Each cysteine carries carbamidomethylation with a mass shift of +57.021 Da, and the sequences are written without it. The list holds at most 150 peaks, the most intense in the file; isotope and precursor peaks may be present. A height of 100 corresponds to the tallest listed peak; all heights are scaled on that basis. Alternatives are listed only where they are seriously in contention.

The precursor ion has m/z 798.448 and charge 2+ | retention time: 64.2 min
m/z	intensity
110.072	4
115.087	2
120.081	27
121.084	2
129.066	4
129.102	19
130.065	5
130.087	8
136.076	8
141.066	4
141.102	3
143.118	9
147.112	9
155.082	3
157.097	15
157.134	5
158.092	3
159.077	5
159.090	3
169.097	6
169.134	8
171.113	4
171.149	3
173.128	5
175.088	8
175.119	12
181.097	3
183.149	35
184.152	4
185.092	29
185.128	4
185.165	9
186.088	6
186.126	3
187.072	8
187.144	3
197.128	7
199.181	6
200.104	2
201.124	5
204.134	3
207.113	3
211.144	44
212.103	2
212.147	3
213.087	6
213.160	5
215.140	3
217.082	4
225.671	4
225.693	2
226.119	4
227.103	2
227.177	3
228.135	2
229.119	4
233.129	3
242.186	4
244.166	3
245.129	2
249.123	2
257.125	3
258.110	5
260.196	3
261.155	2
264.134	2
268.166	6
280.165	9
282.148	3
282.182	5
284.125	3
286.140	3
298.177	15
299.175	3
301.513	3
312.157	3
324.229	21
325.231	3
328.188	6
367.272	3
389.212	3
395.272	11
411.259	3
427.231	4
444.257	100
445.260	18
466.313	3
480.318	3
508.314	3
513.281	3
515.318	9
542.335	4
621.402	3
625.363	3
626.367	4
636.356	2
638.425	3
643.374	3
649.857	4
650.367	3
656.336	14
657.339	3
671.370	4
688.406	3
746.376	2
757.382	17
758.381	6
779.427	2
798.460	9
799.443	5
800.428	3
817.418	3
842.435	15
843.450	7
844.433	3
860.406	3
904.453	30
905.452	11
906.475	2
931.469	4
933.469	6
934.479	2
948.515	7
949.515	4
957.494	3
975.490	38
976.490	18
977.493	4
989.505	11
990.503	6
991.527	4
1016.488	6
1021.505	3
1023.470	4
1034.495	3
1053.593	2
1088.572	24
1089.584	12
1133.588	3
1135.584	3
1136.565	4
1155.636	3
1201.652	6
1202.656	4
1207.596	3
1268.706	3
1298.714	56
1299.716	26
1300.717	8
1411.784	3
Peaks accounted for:
  175.119 y1 +R
  444.257 y4 +PAT
  656.336 y6 +PD
  757.382 y7 +T
  904.453 y8 +F
  975.490 y9 +A
  1088.572 y10 +L
  1201.652 y11 +L
  1298.714 y12 +P
  649.857 y12²⁺
  1411.784 y13 +I
  185.092 b2 +SP
  298.177 b3 +I
  508.314 b5 +PL
  621.402 b6 +L
  158.092 y1-NH3
  427.231 y4-NH3
  280.165 b3-H2O
  157.097 a2
  480.318 a5
  141.102 PA-CO internal
  157.134 LA-CO internal
  169.097 PA internal
  183.149 PI-CO internal
  185.128 LA internal
  199.181 LL-CO internal
  211.144 PI internal
  213.087 PD internal
  227.177 LL internal
  249.123 FT internal
  284.125 DPA internal
  324.229 IPL internal
  542.335 PLLAF internal
  120.081 imm(F)
  121.084 imm(F) isotope
  184.152 PI-CO internal isotope
  212.147 PI internal isotope
  325.231 IPL internal isotope
  445.260 y4 isotope
  657.339 y6 isotope
  758.381 y7 isotope
  905.452 y8 isotope
  976.490 y9 isotope
  977.493 y9 2nd isotope
  1089.584 y10 isotope
  1202.656 y11 isotope
  1299.716 y12 isotope
  1300.717 y12 2nd isotope
Peptide: SPIPLLAFTPDPATR
Est. probability: 99%
Calculated mass: 1594.8719 Da | Intensity explained: 60% | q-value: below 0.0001 | Species: Streptomyces peucetius | Observed mass: 1594.881 Da

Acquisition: The specimen is from Streptomyces peucetius subsp. caesius. The digest was prepared with trypsin. MS/MS on Q Exactive HF, fragmentation by HCD.